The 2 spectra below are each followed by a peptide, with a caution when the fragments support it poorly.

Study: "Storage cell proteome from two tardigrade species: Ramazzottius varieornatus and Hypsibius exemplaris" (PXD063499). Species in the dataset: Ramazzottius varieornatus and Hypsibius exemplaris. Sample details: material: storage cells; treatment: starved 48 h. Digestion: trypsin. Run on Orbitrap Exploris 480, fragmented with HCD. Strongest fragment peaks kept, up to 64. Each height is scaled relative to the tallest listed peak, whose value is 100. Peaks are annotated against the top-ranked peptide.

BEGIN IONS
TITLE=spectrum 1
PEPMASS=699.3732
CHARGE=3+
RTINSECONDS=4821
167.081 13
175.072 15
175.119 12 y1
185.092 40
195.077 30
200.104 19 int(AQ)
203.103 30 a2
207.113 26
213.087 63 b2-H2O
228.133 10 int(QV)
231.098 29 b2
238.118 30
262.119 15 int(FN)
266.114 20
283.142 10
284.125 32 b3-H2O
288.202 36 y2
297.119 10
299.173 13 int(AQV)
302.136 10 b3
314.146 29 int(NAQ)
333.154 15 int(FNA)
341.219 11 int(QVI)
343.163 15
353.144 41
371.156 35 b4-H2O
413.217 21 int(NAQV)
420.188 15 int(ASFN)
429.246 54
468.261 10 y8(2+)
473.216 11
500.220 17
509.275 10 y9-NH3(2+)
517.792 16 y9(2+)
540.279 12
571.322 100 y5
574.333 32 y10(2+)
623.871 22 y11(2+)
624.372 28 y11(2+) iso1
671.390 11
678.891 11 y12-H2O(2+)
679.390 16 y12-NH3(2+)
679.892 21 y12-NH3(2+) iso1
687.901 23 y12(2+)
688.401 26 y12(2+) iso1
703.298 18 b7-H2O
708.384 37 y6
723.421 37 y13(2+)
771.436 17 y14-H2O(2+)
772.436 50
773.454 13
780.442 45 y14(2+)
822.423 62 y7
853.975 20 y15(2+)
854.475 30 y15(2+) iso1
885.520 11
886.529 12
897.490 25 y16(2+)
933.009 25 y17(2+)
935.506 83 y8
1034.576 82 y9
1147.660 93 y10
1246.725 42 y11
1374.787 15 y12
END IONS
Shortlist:
1. ETASFNAQVIVLNHPGEIR selected as M+1: 0.99
Modifications: none; Elemental formula: C92H147N27O29; Protein match: Elongation factor 1-alpha (BV898_03848, A0A1W0X4M3); Neutral mass: 2095.098 Da (M+1 peak)

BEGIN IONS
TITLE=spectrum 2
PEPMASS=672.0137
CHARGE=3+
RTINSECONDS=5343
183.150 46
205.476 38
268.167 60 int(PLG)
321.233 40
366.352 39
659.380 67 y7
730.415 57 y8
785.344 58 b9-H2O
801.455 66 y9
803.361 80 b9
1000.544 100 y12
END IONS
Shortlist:
1. QADASTSAAPLGAAAAAAAAVEK selected as M+1: 0.60
Neutral mass: 2013.019 Da (M+1 peak)